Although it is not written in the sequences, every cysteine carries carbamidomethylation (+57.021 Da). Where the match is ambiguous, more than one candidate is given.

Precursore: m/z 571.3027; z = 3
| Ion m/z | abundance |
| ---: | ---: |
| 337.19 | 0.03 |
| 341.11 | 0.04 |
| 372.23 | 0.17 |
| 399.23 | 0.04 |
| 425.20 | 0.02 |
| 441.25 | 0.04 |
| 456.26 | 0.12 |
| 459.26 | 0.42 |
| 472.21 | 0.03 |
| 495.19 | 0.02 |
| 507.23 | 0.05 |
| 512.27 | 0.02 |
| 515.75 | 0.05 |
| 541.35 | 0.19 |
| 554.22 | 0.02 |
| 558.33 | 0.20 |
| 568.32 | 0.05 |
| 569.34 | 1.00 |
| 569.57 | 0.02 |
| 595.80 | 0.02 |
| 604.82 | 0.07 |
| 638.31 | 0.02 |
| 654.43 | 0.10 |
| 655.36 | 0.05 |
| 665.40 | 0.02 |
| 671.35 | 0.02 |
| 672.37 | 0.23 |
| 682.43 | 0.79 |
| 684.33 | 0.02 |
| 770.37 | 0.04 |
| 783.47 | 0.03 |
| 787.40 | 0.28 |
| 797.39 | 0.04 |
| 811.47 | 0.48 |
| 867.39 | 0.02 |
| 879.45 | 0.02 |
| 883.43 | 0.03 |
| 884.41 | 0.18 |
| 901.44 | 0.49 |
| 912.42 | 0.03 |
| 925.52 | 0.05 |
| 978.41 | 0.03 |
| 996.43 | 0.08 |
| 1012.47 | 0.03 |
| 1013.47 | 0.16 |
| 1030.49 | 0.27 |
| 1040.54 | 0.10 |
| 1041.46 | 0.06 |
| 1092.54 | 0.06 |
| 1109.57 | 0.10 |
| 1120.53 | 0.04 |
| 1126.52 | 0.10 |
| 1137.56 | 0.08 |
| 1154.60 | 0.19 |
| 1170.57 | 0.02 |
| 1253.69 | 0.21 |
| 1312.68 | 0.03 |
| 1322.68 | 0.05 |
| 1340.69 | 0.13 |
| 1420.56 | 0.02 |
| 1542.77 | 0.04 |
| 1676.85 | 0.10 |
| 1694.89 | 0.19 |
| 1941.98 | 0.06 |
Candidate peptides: {"RLEGLLENDNVSPQK": "99%"}
Molecular formula: C72H122N22O26
Calculated mass: 1710.8901 Da
Precursor mass error: -2.2 ppm
Explained intensity: 76%
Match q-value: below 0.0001
Observed mass: 1710.886 Da
Assigned peaks: {"y3": 372.23, "b3": 399.23, "y4-H2O": 441.25, "b4": 456.26, "y4": 459.26, "internal-LEND": 472.21, "y9-NH3^2+": 507.23, "b9-NH3^2+": 512.27, "y9^2+": 515.75, "a5": 541.35, "y5": 558.33, "b5": 569.34, "a6": 654.43, "b6-NH3": 665.40, "y6": 672.37, "b6": 682.43, "y7-NH3": 770.37, "a7": 783.47, "y7": 787.40, "b7": 811.47, "y8-H2O": 883.43, "y8-NH3": 884.41, "y8": 901.44, "b8": 925.52, "y9-H2O": 1012.47, "y9-NH3": 1013.47, "y9": 1030.49, "b9": 1040.54, "b10-NH3": 1137.56, "a12": 1312.68, "b12-H2O": 1322.68, "b12": 1340.69}

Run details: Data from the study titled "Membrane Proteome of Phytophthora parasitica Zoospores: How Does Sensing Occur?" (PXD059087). Biological source: Phytophthora nicotianae. Sample details: material: zoospore flagella membrane fraction; time: zoospore stage; medium: V8 liquid medium, then 2% water agar for 7 days, zoospores released in water; extract: membrane-enriched (Mem-PER), SDS-PAGE gel band in-gel tryptic digest. Peptides were generated by digestion with trypsin. Acquisition instrument: timsTOF Pro.